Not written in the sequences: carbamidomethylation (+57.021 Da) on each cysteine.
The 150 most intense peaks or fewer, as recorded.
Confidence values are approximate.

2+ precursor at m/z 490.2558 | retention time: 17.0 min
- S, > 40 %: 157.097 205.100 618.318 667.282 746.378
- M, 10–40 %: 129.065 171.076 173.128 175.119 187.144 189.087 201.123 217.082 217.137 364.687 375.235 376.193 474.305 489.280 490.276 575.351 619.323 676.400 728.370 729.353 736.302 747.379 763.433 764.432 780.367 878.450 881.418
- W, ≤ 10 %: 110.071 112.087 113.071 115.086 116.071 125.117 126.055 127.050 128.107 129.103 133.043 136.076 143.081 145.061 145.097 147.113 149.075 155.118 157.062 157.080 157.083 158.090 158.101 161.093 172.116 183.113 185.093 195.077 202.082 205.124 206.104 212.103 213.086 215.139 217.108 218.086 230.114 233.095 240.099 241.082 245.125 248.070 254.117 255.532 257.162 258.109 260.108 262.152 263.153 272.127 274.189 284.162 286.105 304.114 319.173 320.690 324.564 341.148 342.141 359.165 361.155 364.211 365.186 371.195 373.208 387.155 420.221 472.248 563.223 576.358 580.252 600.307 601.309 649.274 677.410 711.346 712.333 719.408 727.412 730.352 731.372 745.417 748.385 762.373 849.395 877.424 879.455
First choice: TDSTTVTVR, firm, 99%
Chemical formula: C39H70N12O17 | Error: -1.2 ppm | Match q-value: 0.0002 | Species: Homo sapiens | Neutral mass: 978.497 Da | Order not fixed by the main ion series: none
Fragment assignments: Imm-R-NH3 (112.087); y1-NH3 (158.090); y1 (175.119); a2 (189.087); b2 (217.082); b2 isotope (218.086); y2-NH3 (257.162); y2 (274.189); b3-H2O (286.105); b3 (304.114); y3 (375.235); b4-H2O (387.155); y4 (474.305); y5 (575.351); y5 isotope (576.358); y6 (676.400); y7-H2O (745.417); y7 (763.433); y7 isotope (764.432); y8 (878.450); y8 isotope (879.455)

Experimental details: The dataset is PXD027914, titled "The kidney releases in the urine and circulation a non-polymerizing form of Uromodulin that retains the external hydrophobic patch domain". organism=Homo sapiens. The sample: material: urine; method: Orbitrap Exploris 480, FAIMS 3 compensation voltages, 180 min gradient. The sample was digested using trypsin. Method used for fragmentation: HCD.